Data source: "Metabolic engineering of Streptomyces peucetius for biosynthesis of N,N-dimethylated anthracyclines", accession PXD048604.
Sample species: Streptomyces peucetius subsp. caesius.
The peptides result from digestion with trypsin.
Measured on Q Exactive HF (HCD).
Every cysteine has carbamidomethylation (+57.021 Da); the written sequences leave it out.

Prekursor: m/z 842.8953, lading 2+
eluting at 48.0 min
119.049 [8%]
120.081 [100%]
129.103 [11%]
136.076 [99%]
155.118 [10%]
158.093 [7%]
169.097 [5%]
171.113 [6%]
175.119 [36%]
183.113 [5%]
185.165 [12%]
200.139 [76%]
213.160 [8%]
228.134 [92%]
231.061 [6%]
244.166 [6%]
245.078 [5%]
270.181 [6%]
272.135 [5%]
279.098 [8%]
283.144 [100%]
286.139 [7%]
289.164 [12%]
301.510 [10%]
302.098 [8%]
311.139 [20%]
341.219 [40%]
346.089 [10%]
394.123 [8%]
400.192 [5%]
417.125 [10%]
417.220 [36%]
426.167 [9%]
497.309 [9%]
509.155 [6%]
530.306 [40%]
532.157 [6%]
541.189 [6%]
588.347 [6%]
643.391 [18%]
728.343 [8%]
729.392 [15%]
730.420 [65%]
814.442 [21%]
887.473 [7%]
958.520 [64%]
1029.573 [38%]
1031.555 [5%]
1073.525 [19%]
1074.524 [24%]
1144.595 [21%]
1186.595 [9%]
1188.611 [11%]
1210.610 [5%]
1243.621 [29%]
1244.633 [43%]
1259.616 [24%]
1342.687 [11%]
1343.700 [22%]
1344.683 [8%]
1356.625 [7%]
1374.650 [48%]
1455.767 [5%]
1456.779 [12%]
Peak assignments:
175.119,y1 +R
289.164,y2 +N
417.220,y3 +Q
530.306,y4 +I
643.391,y5 +I
730.420,y6 +S
958.520,y8 +DL
1029.573,y9 +A
1144.595,y10 +D
1259.616,y11 +D
1374.650,y12 +D
311.139,b2 +FY
426.167,b3 +D
541.189,b4 +D
158.093,y1-NH3
272.135,y2-NH3
400.192,y3-NH3
1356.625,y12-H2O
283.144,a2
231.061,DD internal
279.098,YD internal
302.098,DDA internal
346.089,DDD internal
394.123,YDD internal
417.125,DDDA internal
509.155,YDDD internal
120.081,imm. F
136.076,imm. Y
Proposed peptide: FYDDDADLSIIQNR
Certainty: 0.99
Calculated mass: 1683.7740 Da | Share of listed intensity explained: 58% | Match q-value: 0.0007 | From protein: Ketol-acid reductoisomerase (NADP(+)) (ilvC, A0ABY6IF96) | Taxon: Streptomyces peucetius | Neutral mass: 1683.776 Da